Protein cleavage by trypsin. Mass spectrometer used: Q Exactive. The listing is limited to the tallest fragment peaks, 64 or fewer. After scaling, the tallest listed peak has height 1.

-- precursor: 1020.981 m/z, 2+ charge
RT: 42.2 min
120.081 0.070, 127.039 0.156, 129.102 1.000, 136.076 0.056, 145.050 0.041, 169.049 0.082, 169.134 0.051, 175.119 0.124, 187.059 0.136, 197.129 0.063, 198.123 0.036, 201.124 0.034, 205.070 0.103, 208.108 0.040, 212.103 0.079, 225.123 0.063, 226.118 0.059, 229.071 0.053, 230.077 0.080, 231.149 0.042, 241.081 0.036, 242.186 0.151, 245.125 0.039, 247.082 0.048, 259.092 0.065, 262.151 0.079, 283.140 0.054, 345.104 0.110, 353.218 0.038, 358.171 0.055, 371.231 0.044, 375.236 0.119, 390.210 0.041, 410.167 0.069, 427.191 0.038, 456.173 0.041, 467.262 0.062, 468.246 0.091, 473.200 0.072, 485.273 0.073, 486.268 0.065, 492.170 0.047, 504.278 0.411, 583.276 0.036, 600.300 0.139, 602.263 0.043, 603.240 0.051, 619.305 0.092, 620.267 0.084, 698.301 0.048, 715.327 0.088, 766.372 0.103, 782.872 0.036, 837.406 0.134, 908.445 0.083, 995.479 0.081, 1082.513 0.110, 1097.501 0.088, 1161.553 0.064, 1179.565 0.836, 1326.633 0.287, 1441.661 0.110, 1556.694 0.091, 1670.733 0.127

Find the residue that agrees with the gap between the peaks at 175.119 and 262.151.
A difference of 87.032 is observed; it matches serine (S), residue mass 87.032.

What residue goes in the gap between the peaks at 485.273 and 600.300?
The residue matching the gap of 115.027 is aspartate (D), residue mass 115.027.

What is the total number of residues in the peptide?
It has 18 residues.

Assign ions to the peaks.
ion	m/z
y1+ +R	175.119
y2+ +S	262.151
y3+ +I	375.236
y4+ +E	504.278
y5+ +D	619.305
y6+ +F	766.372
y7+ +A	837.406
y8+ +A	908.445
y9+ +S	995.479
y10+ +S	1082.513
y11+ +P	1179.565
y12+ +F	1326.633
y13+ +D	1441.661
y14+ +D	1556.694
y15+ +N	1670.733
b3+ +[Acetyl]-SLK	371.231
b4+ +N	485.273
b5+ +D	600.300
b6+ +D	715.327
y2-NH3+	245.125
y4-H2O+	486.268
y11-H2O+	1161.553
b2-H2O+	225.123
b3-H2O+	353.218
b4-H2O+	467.262
b4-NH3+	468.246
b5-NH3+	583.276
b6-NH3+	698.301
IS internal	201.124
ND internal	230.077
LK internal	242.186
NDD internal	345.104
KND internal	358.171
KNDD internal	473.200
NDDF internal	492.170
imm(F)	120.081

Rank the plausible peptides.
* [Acetyl]-SLKNDDFPSSAAFDEISR (firm)

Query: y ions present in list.
y1, y2, y3, y4, y5, y6, y7, y8, y9, y10, y11, y12, y13, y14 and y15.

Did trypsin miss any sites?
Cleavage was missed after K3, for a total of 1.

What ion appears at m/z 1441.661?
That peak, m/z 1441.661, is y13+: the last 13 residues (DFPSSAAFDEISR), charge 1+.

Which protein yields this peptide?
SCP2 domain-containing protein (AA0117_g3157, A0A4Q4NMP8, Alternaria alternata), residues 2 to 19; it is shared, with other genes numbering 1.